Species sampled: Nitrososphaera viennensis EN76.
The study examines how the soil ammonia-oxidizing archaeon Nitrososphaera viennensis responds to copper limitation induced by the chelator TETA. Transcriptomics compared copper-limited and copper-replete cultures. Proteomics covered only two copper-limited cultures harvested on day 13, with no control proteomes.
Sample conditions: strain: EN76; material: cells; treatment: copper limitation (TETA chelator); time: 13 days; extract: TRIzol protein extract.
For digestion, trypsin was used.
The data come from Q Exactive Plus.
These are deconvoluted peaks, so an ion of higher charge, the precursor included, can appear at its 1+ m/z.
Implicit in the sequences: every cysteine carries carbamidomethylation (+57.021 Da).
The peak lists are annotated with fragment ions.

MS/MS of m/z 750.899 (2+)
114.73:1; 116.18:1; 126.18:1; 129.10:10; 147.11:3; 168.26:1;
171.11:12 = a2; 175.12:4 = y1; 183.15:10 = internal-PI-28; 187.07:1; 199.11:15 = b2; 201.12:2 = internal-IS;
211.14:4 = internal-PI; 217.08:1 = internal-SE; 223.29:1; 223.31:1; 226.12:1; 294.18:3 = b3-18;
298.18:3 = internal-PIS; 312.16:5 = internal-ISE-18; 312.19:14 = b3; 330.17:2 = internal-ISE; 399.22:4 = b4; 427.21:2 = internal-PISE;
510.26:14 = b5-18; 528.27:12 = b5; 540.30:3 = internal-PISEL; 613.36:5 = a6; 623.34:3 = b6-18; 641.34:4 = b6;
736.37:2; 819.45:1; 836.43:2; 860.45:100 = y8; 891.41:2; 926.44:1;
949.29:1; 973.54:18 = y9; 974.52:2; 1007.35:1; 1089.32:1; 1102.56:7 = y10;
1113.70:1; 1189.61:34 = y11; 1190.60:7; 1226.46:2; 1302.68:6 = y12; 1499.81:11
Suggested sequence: TPISELPSTSEIAR
ID confidence: probable, 90%
Mods: none
Intensity explained: 83%
Cleavages seen: 6 of 13
Protein match: Type II methyltransferase (NVIE_015440, A0A060HJV2)
Species: Nitrososphaera viennensis
Observed mass: 1499.783 Da
Stretches of unproven order: T1-P2, P7-A13